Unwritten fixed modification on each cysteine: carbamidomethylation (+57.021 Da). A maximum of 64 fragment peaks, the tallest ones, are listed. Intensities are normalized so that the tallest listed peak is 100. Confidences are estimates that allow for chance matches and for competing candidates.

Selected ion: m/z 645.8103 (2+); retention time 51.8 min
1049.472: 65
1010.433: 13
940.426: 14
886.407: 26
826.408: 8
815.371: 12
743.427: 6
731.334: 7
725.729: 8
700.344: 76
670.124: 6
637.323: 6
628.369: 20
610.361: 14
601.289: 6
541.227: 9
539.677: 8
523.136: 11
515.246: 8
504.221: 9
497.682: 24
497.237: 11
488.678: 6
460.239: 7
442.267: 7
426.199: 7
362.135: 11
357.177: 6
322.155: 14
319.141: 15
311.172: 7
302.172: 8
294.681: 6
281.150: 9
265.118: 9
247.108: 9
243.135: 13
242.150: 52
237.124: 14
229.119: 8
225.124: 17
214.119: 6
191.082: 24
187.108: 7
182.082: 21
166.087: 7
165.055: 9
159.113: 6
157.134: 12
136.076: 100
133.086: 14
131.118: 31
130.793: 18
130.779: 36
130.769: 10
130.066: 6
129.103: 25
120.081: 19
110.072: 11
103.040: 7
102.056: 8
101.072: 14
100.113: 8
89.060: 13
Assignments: 136.076 imm. Y, 700.344 y6+, 1049.472 y9+, 242.150 b2+, 886.407 y8+, 182.082 y1+, 225.124 b2-NH3+, 319.141 y2+, 101.072 imm. Q, 815.371 y7+, 110.072 imm. H, 504.221 y4+, 426.199 internal-DPVN, 311.172 internal-PVN, 214.119 internal-VN
First choice: LQYADPVNAHY (99%)
Theoretical neutral mass: 1289.6041 Da; Precursor error: +1.5 ppm; Share of listed intensity explained: 44%; Bond coverage: 7 of 10; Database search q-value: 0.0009; Source protein: Polypyrimidine tract-binding protein 3 (PTBP3, O95758); Location: 224-234; Species: Homo sapiens

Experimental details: The sample was taken from Homo sapiens. Digestion enzyme: none used. Acquisition instrument: Q Exactive HF.